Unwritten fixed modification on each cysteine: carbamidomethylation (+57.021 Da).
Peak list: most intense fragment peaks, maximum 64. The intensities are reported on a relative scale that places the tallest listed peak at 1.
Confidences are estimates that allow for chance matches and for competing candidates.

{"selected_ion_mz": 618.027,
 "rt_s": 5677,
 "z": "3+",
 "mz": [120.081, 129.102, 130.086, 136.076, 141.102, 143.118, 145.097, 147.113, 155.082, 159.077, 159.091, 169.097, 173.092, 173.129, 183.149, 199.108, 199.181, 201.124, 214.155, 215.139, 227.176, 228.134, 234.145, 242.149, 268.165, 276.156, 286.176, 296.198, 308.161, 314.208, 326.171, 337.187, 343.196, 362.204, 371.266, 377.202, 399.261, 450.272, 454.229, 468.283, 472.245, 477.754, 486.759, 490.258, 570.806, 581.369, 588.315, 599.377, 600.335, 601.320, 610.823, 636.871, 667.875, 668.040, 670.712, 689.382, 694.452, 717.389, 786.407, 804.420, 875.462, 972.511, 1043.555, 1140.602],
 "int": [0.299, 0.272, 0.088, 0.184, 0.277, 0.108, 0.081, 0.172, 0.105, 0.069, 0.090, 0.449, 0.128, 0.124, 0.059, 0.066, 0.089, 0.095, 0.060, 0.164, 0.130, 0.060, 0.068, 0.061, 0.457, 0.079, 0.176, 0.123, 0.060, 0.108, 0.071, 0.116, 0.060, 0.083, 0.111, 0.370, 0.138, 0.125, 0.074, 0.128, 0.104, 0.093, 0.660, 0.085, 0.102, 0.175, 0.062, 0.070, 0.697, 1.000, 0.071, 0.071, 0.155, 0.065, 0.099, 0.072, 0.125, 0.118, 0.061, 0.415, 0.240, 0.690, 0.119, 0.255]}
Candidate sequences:
1. ATLLLSLPAPASVQQQSK, 90%
Elemental formula: C82H142N22O26 | Calculated mass: 1851.0466 Da | Matched intensity: 62% | Backbone bonds with an ion: 14 of 17 | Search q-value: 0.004 | Measured neutral mass: 1851.059 Da
Matched peaks: 147.113 y1 | 234.145 y2 | 362.204 y3 | 490.258 y4 | 717.389 y6 | 804.420 y7 | 875.462 y8 | 972.511 y9 | 486.759 y9++ | 1043.555 y10 | 1140.602 y11 | 570.806 y11++ | 173.092 b2 | 286.176 b3 | 399.261 b4 | 599.377 b6 | 129.102 y1-H2O | 130.086 y1-NH3 | 786.407 y7-H2O | 477.754 y9-H2O++ | 155.082 b2-H2O | 268.165 b3-H2O | 581.369 b6-H2O | 694.452 b7-H2O | 145.097 a2 | 371.266 a4 | 141.102 int. PA-CO | 159.077 int. AS | 169.097 int. PA | 173.129 int. LS-CO | 199.181 int. LL-CO | 201.124 int. LS | 215.139 int. TL | 227.176 int. LL | 228.134 int. VQ | 296.198 int. LLS-H2O | 314.208 int. LLS | 337.187 int. PAPA

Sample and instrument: Protease: trypsin. For these measurements the instrument was Orbitrap Exploris 480 and fragmentation was done by HCD.